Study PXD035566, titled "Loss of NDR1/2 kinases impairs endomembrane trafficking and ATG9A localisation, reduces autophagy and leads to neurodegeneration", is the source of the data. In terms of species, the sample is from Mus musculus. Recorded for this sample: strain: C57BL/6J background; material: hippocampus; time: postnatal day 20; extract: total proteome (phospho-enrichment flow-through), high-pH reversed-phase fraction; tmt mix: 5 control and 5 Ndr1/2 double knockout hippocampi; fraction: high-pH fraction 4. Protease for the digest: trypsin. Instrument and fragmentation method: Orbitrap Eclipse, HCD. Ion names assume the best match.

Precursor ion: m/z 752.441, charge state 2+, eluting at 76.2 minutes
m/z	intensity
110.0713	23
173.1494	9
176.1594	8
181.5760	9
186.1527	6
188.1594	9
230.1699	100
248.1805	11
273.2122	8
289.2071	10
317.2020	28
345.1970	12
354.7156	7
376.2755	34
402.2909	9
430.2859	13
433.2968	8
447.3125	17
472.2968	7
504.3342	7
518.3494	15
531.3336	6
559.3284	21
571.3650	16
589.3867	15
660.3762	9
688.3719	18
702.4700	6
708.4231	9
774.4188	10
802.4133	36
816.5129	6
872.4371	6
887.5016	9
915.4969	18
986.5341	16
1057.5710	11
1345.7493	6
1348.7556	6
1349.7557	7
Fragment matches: tag ion (230.1699); a1 (289.2071); b1 (317.2020); y1 (376.2755); a2 (402.2909); b2 (430.2859); y2 (447.3125); y3 (518.3494); a3 (531.3336); b3 (559.3284); y4 (589.3867); a4 (660.3762); b4 (688.3719); y5 (702.4700); a5 (774.4188); b5 (802.4133); y6 (816.5129); a6 (887.5016); b6 (915.4969); b7 (986.5341); b8 (1057.5710)
Putative IDs:
  (+229.16)-SLEENLAAAK(+229.16) (0.99)
Molecular formula: C60[13C]8H116N14[15N]2O21
Monoisotopic mass: 1502.8710 Da
Matched intensity: 70%
Protein: Leucine zipper transcription factor-like protein 1 (Lztfl1, Q9JHQ5)
Protein positions: 235-244
Taxon: Mus musculus
Neutral mass: 1502.867 Da
Order taken from the database: none